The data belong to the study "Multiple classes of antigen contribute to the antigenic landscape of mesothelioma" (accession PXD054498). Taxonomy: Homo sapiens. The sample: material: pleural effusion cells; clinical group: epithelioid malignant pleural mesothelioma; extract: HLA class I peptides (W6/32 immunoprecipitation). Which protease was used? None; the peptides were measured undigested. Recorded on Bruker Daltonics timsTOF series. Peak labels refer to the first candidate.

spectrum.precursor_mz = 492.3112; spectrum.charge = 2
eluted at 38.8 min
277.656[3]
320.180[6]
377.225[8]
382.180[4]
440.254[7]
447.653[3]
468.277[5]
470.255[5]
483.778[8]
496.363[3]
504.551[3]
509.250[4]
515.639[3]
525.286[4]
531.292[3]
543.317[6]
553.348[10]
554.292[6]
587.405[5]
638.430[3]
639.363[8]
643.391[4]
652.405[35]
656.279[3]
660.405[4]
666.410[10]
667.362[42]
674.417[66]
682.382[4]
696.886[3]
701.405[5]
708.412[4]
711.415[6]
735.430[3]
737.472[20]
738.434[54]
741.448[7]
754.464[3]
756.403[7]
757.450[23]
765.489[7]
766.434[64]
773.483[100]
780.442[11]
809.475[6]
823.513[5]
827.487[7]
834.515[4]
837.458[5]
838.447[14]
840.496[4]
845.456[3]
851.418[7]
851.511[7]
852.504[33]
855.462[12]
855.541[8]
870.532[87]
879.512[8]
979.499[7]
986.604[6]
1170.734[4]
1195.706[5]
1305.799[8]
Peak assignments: 587.405: y5, 674.417: y6, 773.483: y7, 870.532: y8, 553.348: b5, 666.410: b6, 765.489: b7, 852.504: b8, 834.515: b8-H2O, 638.430: a6, 440.254: PVSR internal, 652.405: PVSRLV internal
First choice: LPVSRLVSL (high)
Chemical formula: C45H82N12O12
Theoretical neutral mass: 982.6175 Da
Precursor error: -9.8 ppm
Bonds covered: 8 of 8
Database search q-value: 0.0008
From protein: Proteasome subunit alpha type-1 (PSMA1, P25786)
Position in protein: 103-111
Protein's organism: Homo sapiens
Precursor neutral mass: 982.608 Da